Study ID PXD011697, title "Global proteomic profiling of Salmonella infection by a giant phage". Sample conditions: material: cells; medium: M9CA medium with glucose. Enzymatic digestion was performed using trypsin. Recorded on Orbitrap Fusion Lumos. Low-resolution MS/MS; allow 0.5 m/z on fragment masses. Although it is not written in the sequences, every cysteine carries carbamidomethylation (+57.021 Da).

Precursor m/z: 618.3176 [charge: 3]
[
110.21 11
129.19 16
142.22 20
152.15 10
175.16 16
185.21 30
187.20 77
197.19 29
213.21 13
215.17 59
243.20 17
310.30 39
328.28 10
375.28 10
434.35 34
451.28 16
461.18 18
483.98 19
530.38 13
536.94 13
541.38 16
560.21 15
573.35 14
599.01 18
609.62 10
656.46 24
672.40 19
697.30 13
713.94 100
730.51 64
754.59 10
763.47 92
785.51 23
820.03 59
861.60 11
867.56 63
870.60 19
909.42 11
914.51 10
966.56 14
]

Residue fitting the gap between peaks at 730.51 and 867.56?
The step is 137.05; histidine (H) has residue mass 137.06 and matches it.

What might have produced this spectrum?
LTLVDDDDVHLSNLQR
Conf.: near certain
Next best: none found

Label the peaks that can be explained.
* 110.21 = imm. H
* 152.15 = y2++
* 175.16 = y1+
* 187.20 = a2+
* 197.19 = b2-H2O+
* 215.17 = b2+
* 310.30 = b3-H2O+
* 328.28 = b3+
* 434.35 = y7++
* 483.98 = y8++
* 530.38 = y4+
* 541.38 = y9++
* 599.01 = y10++
* 656.46 = y11++
* 713.94 = y12++
* 730.51 = y6+
* 754.59 = y13-H2O++ or b7-H2O+
* 763.47 = y13++
* 820.03 = y14++
* 861.60 = y15-H2O++
* 867.56 = y7+
* 870.60 = y15++
* 966.56 = y8+

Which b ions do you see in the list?
b2 and b3.

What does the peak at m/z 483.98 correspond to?
You are looking at y8++ at m/z 483.98, which corresponds to the last 8 residues (VHLSNLQR), charge 2+.

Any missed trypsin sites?
It has none.